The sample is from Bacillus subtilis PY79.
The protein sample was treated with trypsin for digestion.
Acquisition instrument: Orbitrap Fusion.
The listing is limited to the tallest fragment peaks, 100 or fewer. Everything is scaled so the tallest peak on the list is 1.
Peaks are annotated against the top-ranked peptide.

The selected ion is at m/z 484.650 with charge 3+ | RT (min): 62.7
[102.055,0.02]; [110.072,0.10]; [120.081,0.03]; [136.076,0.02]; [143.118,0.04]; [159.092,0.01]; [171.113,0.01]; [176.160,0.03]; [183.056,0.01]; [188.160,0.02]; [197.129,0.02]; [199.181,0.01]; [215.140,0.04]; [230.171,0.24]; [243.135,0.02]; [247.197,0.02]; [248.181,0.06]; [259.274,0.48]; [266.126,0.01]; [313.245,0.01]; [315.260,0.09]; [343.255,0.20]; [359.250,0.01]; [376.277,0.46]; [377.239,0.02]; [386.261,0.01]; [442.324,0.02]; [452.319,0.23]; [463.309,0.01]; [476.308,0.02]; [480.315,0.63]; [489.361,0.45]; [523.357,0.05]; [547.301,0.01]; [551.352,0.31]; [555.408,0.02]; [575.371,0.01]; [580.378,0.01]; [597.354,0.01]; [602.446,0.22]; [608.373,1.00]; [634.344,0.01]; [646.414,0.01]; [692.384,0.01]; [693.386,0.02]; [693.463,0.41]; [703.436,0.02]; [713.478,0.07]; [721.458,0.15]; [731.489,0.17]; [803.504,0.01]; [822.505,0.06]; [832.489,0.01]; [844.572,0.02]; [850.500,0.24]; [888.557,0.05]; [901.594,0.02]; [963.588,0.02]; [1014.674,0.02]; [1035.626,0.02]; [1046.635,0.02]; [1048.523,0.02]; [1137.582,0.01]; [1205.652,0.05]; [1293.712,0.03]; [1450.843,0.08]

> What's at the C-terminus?
Residue: lysine (K).

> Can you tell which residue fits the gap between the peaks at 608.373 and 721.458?
The gap is 113.085, which matches leucine or isoleucine (L/I), residue mass 113.084.

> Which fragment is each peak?
608.37 is b4, 480.32 is b2, 376.28 is y1, 489.36 is y2, 693.46 is a5, 551.35 is b3, 230.17 is tag ion, 850.50 is b6, 452.32 is a2, 602.45 is y3, 343.26 is b1, 731.49 is y4, 721.46 is b5, 110.07 is immonium H, 315.26 is a1, 713.48 is y4-H2O, 822.51 is a6, 523.36 is a3, 143.12 is internal-GI-CO, 215.14 is internal-IE-CO, 243.14 is internal-IE, 102.06 is immonium E, 901.59 is y6, 963.59 is b7, 844.57 is y5, 580.38 is a4, 171.11 is internal-GI, 832.49 is b6-H2O, 359.25 is y1-NH3, 266.13 is internal-HAG

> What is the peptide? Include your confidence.
(+229.16)-IHAGIELLK(+229.16)
Probability: 99%

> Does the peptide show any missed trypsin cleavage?
Missed sites: 0.

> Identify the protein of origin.
Arginine biosynthesis bifunctional protein ArgJ (argJ, P36843), residues 133 to 141.

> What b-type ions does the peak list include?
b1, b2, b3, b4, b5, b6 and b7.